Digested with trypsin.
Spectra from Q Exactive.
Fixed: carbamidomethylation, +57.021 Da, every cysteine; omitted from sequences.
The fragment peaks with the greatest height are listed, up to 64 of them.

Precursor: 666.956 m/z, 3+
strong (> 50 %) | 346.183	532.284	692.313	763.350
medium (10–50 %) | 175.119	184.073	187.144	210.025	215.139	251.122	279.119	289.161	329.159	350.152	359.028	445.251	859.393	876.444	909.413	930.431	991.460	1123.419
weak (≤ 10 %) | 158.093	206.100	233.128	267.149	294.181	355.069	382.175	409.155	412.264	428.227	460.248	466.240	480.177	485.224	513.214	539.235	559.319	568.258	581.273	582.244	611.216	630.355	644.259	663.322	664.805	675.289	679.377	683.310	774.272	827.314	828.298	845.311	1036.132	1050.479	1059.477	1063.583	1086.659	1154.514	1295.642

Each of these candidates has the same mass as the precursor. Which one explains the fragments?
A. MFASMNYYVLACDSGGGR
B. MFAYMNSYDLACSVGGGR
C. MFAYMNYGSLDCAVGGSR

The answer is MFAYMNSYDLACSVGGGR, option B. b and y ions matched: 7 for A, 15 for B and 5 for C.

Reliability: 99%
Ions assigned: 175.119 is y1+; 289.161 is y3+; 346.183 is y4+; 445.251 is y5+; 532.284 is y6+; 692.313 is y7+; 763.350 is y8+; 382.175 is y8++; 991.460 is y10+; 1154.514 is y11+; 279.119 is b2+; 350.152 is b3+; 513.214 is b4+; 644.259 is b5+; 1123.419 is b9+; 158.093 is y1-NH3+; 329.159 is y4-NH3+; 428.227 is y5-NH3+; 675.289 is y7-NH3+; 827.314 is b7-H2O+; 828.298 is b7-NH3+; 251.122 is a2+; 485.224 is a4+; 409.155 is int(YMN)